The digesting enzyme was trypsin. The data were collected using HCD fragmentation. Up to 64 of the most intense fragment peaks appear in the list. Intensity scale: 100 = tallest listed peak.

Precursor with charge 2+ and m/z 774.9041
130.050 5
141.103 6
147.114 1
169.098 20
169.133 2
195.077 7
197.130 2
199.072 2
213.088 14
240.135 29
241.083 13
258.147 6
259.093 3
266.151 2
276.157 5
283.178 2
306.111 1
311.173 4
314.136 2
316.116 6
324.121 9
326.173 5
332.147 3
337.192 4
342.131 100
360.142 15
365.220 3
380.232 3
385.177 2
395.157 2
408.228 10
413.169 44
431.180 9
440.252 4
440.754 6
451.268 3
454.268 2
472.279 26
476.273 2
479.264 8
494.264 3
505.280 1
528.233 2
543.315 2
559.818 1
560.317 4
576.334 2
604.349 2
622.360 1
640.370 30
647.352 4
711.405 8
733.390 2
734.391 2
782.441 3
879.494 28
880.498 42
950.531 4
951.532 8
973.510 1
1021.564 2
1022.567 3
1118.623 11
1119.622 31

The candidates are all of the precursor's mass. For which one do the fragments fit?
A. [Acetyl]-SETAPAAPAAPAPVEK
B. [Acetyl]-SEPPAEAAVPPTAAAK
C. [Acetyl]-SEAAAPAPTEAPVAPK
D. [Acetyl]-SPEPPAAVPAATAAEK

A, i.e. [Acetyl]-SETAPAAPAAPAPVEK.

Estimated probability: 0.99
Fragment ions:
147.11 → y1
276.16 → y2
472.28 → y4
543.32 → y5
640.37 → y6
711.41 → y7
782.44 → y8
879.49 → y9
440.25 → y9^2+
950.53 → y10
1021.56 → y11
1118.62 → y12
559.82 → y12^2+
130.05 → b1
259.09 → b2
360.14 → b3
431.18 → b4
528.23 → b5
258.15 → y2-H2O
454.27 → y4-H2O
622.36 → y6-H2O
241.08 → b2-H2O
342.13 → b3-H2O
413.17 → b4-H2O
332.15 → a3
141.10 → internal AP-CO
169.10 → internal AP
169.13 → internal PV-CO
197.13 → internal PV
240.14 → internal APA
266.15 → internal PAP
311.17 → internal APAA
326.17 → internal PVE
365.22 → internal PAPV
408.23 → internal PAAPA
479.26 → internal PAAPAA
494.26 → internal PAPVE
505.28 → internal PAAPAP